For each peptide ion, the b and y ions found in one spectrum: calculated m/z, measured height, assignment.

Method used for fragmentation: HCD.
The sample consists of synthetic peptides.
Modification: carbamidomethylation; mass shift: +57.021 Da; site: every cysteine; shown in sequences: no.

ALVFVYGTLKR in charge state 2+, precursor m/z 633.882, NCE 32
175.119	13	y1
185.128	65	b2
284.197	51	b3
303.214	2	y2
369.219	8	y6²⁺
416.298	2	y3
418.753	9	y7²⁺
431.265	21	b4
492.287	27	y8²⁺
517.346	5	y4
530.334	6	b5
541.821	26	y9²⁺
574.367	43	y5
598.364	4	y10²⁺
693.397	1	b6
737.430	100	y6
836.499	54	y7
983.567	80	y8
1082.636	23	y9

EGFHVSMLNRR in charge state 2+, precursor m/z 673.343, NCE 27
175.119	56	y1
471.199	29	b4
506.777	17	y8²⁺
570.267	18	b5
608.822	100	y10²⁺
776.420	14	y6
875.488	7	y7
1171.568	22	b10

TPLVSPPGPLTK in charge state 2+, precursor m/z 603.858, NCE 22
147.113	3	y1
199.108	12	b2
248.160	3	y2
312.192	35	b3
355.216	1	y7²⁺
398.732	5	y8²⁺
411.260	56	b4
458.297	1	y4
498.292	37	b5
504.808	7	y10²⁺
515.319	1	y5
553.334	30	y11²⁺
595.345	12	b6
612.372	6	y6
692.398	1	b7
709.424	65	y7
749.419	1	b8
796.456	100	y8
895.525	27	y9
959.556	2	b10
1008.609	15	y10
1060.604	2	b11
1105.662	1	y11

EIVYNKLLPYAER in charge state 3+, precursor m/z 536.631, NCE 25
175.119	1	y1
243.134	8	b2
304.162	1	y2
318.161	56	y5²⁺
342.202	1	b3
374.703	4	y6²⁺
375.199	7	y3
430.747	2	b7²⁺
431.245	1	y7²⁺
495.293	2	y8²⁺
505.266	2	b4
538.262	10	y4
552.314	6	y9²⁺
619.309	1	b5
633.846	19	y10²⁺
635.315	100	y5
683.380	35	y11²⁺
739.922	1	y12²⁺
747.404	2	b6
748.399	8	y6
860.488	9	b7
861.483	9	y7
973.572	4	b8
989.578	1	y8
1103.621	1	y9

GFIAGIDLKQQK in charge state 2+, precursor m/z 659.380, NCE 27
147.113	9	y1
205.097	34	b2
275.171	6	y2
318.181	75	b3
380.222	1	y6²⁺
389.218	16	b4
403.230	13	y3
436.764	3	y7²⁺
446.240	17	b5
465.274	22	y8²⁺
500.793	67	y9²⁺
531.325	25	y4
557.335	60	y10²⁺
559.324	8	b6
630.869	7	y11²⁺
644.409	25	y5
674.351	5	b7
759.436	50	y6
787.435	4	b8
872.520	20	y7
915.530	2	b9
929.541	100	y8
1000.579	93	y9
1043.588	6	b10
1113.663	13	y10
1171.647	6	b11

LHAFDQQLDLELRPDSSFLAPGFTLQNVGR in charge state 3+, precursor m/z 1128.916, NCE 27
175.119	1	y1
232.140	3	y2
235.132	2	b4²⁺
251.150	100	b2
322.187	51	b3
445.252	2	y4
469.256	12	b4
544.796	13	y10²⁺
573.310	1	y5
580.315	4	y11²⁺
584.283	24	b5
686.394	2	y6
712.341	8	b6
787.442	4	y7
790.415	12	b13²⁺
840.400	12	b7
896.455	17	b15²⁺
903.463	3	y17²⁺
934.510	2	y8
939.971	2	b16²⁺
953.484	9	b8
981.513	10	y18²⁺
983.487	4	b17²⁺
991.532	4	y9
1038.055	25	y19²⁺
1057.021	10	b18²⁺
1068.511	12	b9
1088.585	61	y10
1102.577	14	y20²⁺
1113.563	23	b19²⁺
1149.082	59	b20²⁺
1159.119	32	y21²⁺
1159.622	46	y11
1181.595	6	b10
1197.608	2	b21²⁺
1216.632	19	y22²⁺
1272.706	5	y12
1273.174	16	y23²⁺
1299.653	2	b23²⁺
1310.638	7	b11
1337.203	11	y24²⁺
1401.233	22	y25²⁺
1406.719	1	b25²⁺
1419.774	2	y13
1423.722	2	b12
1458.746	20	y26²⁺
1470.748	2	b26²⁺
1532.280	33	y27²⁺
1567.799	84	y28²⁺
1579.823	2	b13
1593.838	10	y15
1805.918	2	y17

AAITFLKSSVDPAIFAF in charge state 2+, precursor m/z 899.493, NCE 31
143.081	3	b2
166.086	37	y1
237.123	37	y2
256.166	25	b3
357.213	32	b4
384.192	34	y3
497.276	3	y4
504.282	40	b5
567.314	28	b11²⁺
615.840	85	b12²⁺
617.366	34	b6
651.359	64	b13²⁺
665.366	20	y6
707.901	28	b14²⁺
745.461	5	b7
832.493	6	b8
879.461	4	y8
919.525	4	b9
1018.593	23	b10
1133.620	99	b11
1181.620	4	y11
1294.704	4	y12
1301.710	100	b13
1414.794	37	b14

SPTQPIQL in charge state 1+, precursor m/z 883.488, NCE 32
132.102	1	y1
185.092	23	b2
260.160	64	y2
286.140	15	b3
373.245	9	y3
414.198	68	b4
470.297	100	y4
511.251	16	b5
598.356	5	y5
624.335	20	b6
752.394	7	b7
796.456	2	y7

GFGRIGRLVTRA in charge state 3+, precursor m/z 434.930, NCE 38
205.097	48	b2
246.156	12	y2
262.119	10	b3
347.204	64	y3
372.717	74	b7²⁺
386.743	27	y7²⁺
418.220	28	b4
429.259	42	b8²⁺
443.285	63	y8²⁺
446.272	100	y4
478.793	29	b9²⁺
531.304	9	b5
559.356	77	y5

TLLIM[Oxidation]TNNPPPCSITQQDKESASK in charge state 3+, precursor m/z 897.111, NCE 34
147.113	12	y1
215.139	100	b2
234.145	15	y2
305.182	8	y3
325.179	6	y6²⁺
328.223	51	b3
392.214	25	y4
441.307	10	b4
521.257	11	y5
649.352	21	y6
764.378	9	y7
789.875	31	y14²⁺
838.401	94	y15²⁺
886.928	96	y16²⁺
892.437	15	y8
943.949	6	y17²⁺
1020.496	8	y9
1121.543	24	y10
1234.627	8	y11
1321.659	4	y12
1578.743	22	y14
1675.796	18	y15
1772.848	10	y16

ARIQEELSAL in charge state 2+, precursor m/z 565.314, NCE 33
132.102	45	y1
203.139	42	y2
228.146	5	b2
290.171	7	y3
299.669	4	b5²⁺
341.230	3	b3
364.190	10	b6²⁺
403.255	1	y4
420.732	4	b7²⁺
464.248	12	b8²⁺
469.288	18	b4
499.767	2	b9²⁺
598.331	30	b5
727.373	100	b6
840.457	48	b7
927.489	59	b8
998.527	39	b9

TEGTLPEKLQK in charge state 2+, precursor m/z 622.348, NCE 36
147.113	12	y1
231.098	49	b2
275.171	7	y2
288.119	23	b3
371.727	13	y6²⁺
388.255	14	y3
389.167	14	b4
428.269	2	y7²⁺
507.303	5	y9²⁺
516.350	18	y4
645.393	6	y5
742.446	100	y6
855.530	17	y7
956.578	6	y8
1013.599	32	y9

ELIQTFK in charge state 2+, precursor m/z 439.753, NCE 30
147.113	41	y1
243.134	14	b2
262.147	1	y4²⁺
294.181	42	y2
318.689	20	y5²⁺
395.229	93	y3
523.287	97	y4
636.372	100	y5
749.456	8	y6